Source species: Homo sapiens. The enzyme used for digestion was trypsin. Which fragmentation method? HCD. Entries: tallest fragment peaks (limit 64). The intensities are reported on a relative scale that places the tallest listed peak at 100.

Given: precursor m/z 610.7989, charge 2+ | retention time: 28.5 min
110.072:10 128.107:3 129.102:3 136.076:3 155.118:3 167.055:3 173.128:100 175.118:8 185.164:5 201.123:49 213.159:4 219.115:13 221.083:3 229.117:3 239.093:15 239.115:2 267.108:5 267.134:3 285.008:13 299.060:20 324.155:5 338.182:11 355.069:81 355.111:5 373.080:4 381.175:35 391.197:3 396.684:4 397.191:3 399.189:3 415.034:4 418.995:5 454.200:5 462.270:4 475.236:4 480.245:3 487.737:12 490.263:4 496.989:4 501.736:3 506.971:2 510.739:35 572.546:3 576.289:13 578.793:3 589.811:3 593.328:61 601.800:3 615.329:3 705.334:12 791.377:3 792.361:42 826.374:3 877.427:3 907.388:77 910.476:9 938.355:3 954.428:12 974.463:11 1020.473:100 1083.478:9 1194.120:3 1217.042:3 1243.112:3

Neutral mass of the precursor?
Take the m/z, subtract 1.00728, multiply what remains by 2, and you get 1219.583 Da.

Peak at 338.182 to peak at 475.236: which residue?
Difference 137.054, in line with histidine (H) (residue mass 137.059).

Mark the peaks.
immonium H at 110.072, immonium Y at 136.076, a2 at 173.128, y1 at 175.118, VI-CO internal at 185.164, b2 at 201.123, VI internal at 213.159, ID internal at 229.117, TH internal at 239.115, y2 at 338.182, y6++ at 396.684, y7++ at 454.200, y3 at 475.236, y8-H2O++ at 501.736, y8++ at 510.739, y4 at 576.289, y5 at 705.334, y6 at 792.361, y7 at 907.388, y8 at 1020.473

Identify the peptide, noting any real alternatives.
  TVIDSQ(deam)THYR (almost certain, 99%)

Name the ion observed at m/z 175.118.
m/z 175.118 represents y1, namely the last residue (R), charge 1+.

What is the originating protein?
Transmembrane emp24 domain-containing protein 3 (TMED3, Q9Y3Q3), residues 153 to 162.